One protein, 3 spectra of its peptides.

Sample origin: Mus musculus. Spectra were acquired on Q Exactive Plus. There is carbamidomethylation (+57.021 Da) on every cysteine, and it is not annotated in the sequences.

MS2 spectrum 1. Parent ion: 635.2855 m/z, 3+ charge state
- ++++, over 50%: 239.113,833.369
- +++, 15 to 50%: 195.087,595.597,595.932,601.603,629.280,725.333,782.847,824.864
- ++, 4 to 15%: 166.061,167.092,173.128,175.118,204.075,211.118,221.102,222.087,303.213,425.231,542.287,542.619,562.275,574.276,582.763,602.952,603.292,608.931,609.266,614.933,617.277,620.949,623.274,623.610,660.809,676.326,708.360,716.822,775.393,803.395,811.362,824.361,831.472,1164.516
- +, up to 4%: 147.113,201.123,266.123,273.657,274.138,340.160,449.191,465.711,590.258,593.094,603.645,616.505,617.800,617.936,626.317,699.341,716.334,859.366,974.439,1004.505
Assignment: THTDERPHACHLCNR
ID confidence: secure, 99%
Fragment matches:
* 833.37 = y13²⁺
* 239.11 = b2
* 629.28 = precursor-H2O³⁺
* 725.33 = y11²⁺
* 601.60 = y14³⁺
* 824.86 = y13-NH3²⁺
* 782.85 = y12²⁺
* 175.12 = y1
* 824.36 = y13-H2O²⁺
* 211.12 = a2
* 1164.52 = y9
* 221.10 = b2-H2O
* 716.82 = y11-NH3²⁺
* 660.81 = y10²⁺
* 562.28 = y4
* 582.76 = y9²⁺
* 699.34 = y5
* 449.19 = y3
* 340.16 = b3
* 859.37 = y6
* 974.44 = b8
* 465.71 = y7²⁺
* 716.33 = y11-H2O²⁺

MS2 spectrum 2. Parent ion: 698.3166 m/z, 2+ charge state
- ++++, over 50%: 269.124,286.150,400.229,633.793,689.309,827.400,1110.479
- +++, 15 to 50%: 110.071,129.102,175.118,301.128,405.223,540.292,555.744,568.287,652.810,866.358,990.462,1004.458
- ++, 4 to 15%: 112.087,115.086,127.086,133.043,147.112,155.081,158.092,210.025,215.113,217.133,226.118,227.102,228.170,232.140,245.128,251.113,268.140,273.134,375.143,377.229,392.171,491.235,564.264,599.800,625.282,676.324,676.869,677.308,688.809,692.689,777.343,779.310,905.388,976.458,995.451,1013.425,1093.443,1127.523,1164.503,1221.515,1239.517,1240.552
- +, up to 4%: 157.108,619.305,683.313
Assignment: ERPFSCQVCGR
ID confidence: secure, 99%
Fragment matches:
* 1110.48 = y9
* 689.31 = precursor-H2O²⁺
* 633.79 = y10²⁺
* 269.12 = b2-NH3
* 286.15 = b2
* 555.74 = y9²⁺
* 175.12 = y1
* 866.36 = y7
* 1004.46 = b8
* 375.14 = y3-NH3
* 625.28 = y10-NH3²⁺
* 158.09 = y1-NH3
* 392.17 = y3
* 217.13 = internal-PF-CO
* 905.39 = b7
* 112.09 = immonium R-NH3
* 976.46 = a8
* 1221.52 = b10
* 232.14 = y2
* 133.04 = immonium C(cam)
* 1013.43 = y8
* 1093.44 = y9-NH3
* 491.24 = y4
* 215.11 = y2-NH3
* 245.13 = internal-PF
* 268.14 = b2-H2O
* 157.11 = y1-H2O

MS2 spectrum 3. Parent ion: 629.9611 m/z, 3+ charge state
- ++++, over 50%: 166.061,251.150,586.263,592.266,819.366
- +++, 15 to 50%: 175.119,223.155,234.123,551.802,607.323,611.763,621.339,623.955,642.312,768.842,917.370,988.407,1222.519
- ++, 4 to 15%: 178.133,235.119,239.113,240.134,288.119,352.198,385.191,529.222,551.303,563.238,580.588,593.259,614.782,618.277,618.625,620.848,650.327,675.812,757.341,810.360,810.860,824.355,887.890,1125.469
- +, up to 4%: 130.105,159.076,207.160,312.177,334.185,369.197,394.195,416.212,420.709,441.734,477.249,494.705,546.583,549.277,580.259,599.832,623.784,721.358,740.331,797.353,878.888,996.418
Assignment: IHTGEKPHACDICGHR
ID confidence: secure, 99%
Fragment matches:
* 819.37 = y14²⁺
* 251.15 = b2
* 592.27 = y15³⁺
* 1222.52 = y10
* 623.96 = precursor-H2O³⁺
* 768.84 = y13²⁺
* 988.41 = y8
* 611.76 = y10²⁺
* 223.16 = a2
* 175.12 = y1
* 917.37 = y7
* 642.31 = y5
* 239.11 = internal-HT
* 810.86 = y14-NH3²⁺
* 810.36 = y14-H2O²⁺
* 352.20 = b3
* 675.81 = y11²⁺
* 1125.47 = y9
* 235.12 = internal-PH
* 563.24 = y9²⁺
* 757.34 = y6
* 288.12 = internal-TGE
* 887.89 = y15²⁺
* 614.78 = b11-H2O²⁺
* 416.21 = internal-TGEK
* 369.20 = y3
* 494.71 = y8²⁺
* 477.25 = b9-H2O²⁺
* 441.73 = b8-H2O²⁺
* 878.89 = y15-H2O²⁺
* 159.08 = internal-TG
* 740.33 = y12²⁺
* 312.18 = y2
* 546.58 = y14³⁺
* 334.19 = b3-H2O
* 623.78 = b11²⁺

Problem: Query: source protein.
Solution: Zinc finger and SCAN domain-containing protein 10 (Zscan10, Q3URR7).

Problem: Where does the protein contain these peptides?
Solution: THTDERPHACHLCNR (399-413), ERPFSCQVCGR (550-560), IHTGEKPHACDICGHR (658-673).

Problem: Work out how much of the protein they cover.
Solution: 5% of the sequence (42 out of 782 residues).